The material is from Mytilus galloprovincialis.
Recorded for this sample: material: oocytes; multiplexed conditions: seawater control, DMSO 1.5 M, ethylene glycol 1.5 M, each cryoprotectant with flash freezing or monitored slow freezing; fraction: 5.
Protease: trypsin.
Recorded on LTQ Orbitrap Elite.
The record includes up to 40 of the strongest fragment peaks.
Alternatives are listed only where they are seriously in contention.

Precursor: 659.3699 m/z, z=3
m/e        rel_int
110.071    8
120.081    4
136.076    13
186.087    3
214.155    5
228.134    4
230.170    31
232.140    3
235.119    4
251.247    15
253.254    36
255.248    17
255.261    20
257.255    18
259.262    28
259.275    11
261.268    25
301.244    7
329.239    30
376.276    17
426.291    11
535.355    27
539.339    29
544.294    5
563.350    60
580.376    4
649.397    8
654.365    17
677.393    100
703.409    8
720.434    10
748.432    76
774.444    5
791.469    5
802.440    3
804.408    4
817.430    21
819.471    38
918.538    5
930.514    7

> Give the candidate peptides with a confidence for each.
[TMT6plex]-VPHNAAVQIYDYK[TMT6plex], probability 0.99

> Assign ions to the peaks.
677.393 -> b4, 748.432 -> b5, 563.350 -> b3, 819.471 -> b6, 230.170 -> whole tag, 329.239 -> b1, 539.339 -> y2, 535.355 -> a3, 817.430 -> y4, 376.276 -> y1, 654.365 -> y3, 136.076 -> imm. Y, 426.291 -> b2, 720.434 -> a5, 110.071 -> imm. H, 649.397 -> a4, 301.244 -> a1, 930.514 -> y5, 918.538 -> b7, 791.469 -> a6, 235.119 -> internal-PH, 228.134 -> internal-VQ, 186.087 -> internal-NA, 802.440 -> b6-17

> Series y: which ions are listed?
y1, y2, y3, y4 and y5.

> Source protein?
Major vault protein (MGAL_10B032723, A0A8B6C603), residues 511 to 523; the same sequence is also encoded elsewhere (other genes: 1).